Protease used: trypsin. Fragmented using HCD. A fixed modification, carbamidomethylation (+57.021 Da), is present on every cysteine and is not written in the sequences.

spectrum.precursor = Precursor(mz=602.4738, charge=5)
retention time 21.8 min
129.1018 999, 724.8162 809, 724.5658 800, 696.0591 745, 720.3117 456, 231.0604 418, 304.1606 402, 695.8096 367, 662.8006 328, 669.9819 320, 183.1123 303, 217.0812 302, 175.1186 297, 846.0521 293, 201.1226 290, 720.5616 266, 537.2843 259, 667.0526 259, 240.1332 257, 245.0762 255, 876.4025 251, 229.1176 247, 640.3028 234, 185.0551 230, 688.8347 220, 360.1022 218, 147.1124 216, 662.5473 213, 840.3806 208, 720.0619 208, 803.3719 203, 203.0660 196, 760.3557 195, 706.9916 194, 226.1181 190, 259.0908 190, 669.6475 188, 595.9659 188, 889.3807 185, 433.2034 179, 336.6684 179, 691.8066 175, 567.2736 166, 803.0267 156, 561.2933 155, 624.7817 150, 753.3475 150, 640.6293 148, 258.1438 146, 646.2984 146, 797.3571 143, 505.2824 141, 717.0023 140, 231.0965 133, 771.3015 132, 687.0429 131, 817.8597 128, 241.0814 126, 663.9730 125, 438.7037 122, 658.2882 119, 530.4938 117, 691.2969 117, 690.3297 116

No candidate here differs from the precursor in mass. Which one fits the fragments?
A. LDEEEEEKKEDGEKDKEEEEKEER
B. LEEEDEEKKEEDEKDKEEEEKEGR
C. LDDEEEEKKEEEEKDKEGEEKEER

C, LDDEEEEKKEEEEKDKEGEEKEER. Matched b and y ions stand at 7 for A, 8 for B and 15 for C.

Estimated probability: 0.99
Fragment assignments:
175.1186 → y1
201.1226 → a2
229.1176 → b2
304.1606 → y2
336.6684 → y5-18^2
360.1022 → internal DDE
433.2034 → y3
438.7037 → y7^2
561.2933 → y4
567.2736 → y9^2
624.7817 → y10^2
688.8347 → y11^2
690.3297 → y5
717.0023 → y17^3
753.3475 → y12^2
803.0267 → y19^3
846.0521 → y20^3
876.4025 → y7